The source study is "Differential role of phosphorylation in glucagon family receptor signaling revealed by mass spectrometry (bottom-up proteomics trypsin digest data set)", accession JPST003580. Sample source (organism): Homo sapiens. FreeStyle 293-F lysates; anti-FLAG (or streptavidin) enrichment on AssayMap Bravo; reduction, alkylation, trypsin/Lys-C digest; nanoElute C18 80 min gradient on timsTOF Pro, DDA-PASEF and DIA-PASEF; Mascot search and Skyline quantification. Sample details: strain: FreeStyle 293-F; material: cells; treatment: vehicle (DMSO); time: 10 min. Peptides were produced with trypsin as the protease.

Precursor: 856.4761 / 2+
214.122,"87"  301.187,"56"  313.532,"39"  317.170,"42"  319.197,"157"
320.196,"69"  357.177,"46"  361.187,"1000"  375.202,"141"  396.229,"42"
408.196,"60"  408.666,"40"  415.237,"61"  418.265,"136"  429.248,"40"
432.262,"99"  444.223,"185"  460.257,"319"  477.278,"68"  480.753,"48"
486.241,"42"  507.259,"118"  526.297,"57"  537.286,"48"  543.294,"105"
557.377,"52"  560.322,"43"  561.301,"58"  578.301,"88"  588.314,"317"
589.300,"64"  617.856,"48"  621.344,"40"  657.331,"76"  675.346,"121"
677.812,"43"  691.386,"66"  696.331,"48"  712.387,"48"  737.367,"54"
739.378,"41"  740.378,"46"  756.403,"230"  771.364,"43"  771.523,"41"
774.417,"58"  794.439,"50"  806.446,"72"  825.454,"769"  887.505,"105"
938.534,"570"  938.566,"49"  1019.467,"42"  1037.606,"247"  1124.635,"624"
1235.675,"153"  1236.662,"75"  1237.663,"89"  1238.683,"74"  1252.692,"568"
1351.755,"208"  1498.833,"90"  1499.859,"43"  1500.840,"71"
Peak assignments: 361.187 b3, 825.454 y7, 1124.635 y10, 938.534 y8, 1252.692 y11, 460.257 b4, 588.314 b5, 1037.606 y9, 756.403 b7-H2O, 1351.755 y12, 319.197 y3, 1235.675 y11-NH3, 375.202 internal FVQ, 418.265 y4, 675.346 b6, 507.259 internal PYFV, 887.505 b8, 432.262 a4, 1498.833 y13, 578.301 internal PYFVA, 214.122 b2, 657.331 b6-H2O, 774.417 b7, 301.187 y3-H2O, 560.322 a5
Rank 1: (+57.02)-GVFVQSVLPYFVATK, probability 70%
Measured neutral mass: 1710.938 Da